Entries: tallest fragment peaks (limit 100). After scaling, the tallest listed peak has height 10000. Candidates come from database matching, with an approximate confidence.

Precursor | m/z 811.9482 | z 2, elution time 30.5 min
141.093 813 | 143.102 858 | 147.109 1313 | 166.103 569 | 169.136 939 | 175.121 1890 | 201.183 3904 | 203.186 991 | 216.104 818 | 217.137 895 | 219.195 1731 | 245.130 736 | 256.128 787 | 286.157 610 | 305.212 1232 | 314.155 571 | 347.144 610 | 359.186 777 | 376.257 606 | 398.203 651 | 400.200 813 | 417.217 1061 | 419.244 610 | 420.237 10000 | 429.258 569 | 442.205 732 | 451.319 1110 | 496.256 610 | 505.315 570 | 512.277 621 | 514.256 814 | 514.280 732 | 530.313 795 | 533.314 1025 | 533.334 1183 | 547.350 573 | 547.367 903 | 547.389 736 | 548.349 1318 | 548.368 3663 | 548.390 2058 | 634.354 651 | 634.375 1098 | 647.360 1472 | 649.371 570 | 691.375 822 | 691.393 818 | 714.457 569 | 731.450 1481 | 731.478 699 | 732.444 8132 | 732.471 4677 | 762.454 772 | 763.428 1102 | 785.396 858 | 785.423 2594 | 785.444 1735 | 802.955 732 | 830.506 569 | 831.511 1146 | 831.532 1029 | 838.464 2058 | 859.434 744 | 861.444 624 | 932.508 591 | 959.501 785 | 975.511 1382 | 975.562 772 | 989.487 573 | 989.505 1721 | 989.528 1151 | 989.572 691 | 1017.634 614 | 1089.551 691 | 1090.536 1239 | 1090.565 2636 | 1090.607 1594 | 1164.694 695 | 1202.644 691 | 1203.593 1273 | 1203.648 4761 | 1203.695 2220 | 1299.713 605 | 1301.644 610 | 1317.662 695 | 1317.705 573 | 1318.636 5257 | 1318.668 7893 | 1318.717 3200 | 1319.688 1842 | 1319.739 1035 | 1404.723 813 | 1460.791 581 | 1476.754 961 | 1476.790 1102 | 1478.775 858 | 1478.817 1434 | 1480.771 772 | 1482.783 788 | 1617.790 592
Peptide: [+304.2054]-DLTGFPASLNQR
How sure: 0.99
Alternative assignments: none in contention
Mods: an iTRAQ 8-plex tag on the N-terminus | Formula: C64[13C]7H115N20[15N]O22 | Calculated mass: 1621.8731 Da | Backbone bonds with an ion: 8 of 11 | Source protein: Alpha-2-macroglobulin (A2M, A0ABI7YCN6) | Position in protein: 615-626 | Residues the ladder does not order: P6-S8, N10-Q11
Ion assignments: 175.121 is y1 | 256.128 is int. PAS | 305.212 is cleaved tag | 400.200 is y3-NH3 | 417.217 is y3 | 420.237 is b1 | 530.313 is y4 | 533.314 is b2 | 634.375 is b3 | 691.393 is b4 | 785.423 is y7 | 802.955 is p-H2O^2 | 838.464 is b5 | 932.508 is y8 | 989.505 is y9 | 1090.565 is y10 | 1203.648 is y11

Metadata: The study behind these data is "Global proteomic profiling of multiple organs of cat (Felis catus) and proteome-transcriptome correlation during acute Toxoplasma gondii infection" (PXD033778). The origin of the sample is Felis catus. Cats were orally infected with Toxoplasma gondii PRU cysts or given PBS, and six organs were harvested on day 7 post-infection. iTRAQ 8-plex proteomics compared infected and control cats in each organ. Digestion of the proteins employed trypsin. The mass spectrometer used for acquisition was TripleTOF 5600.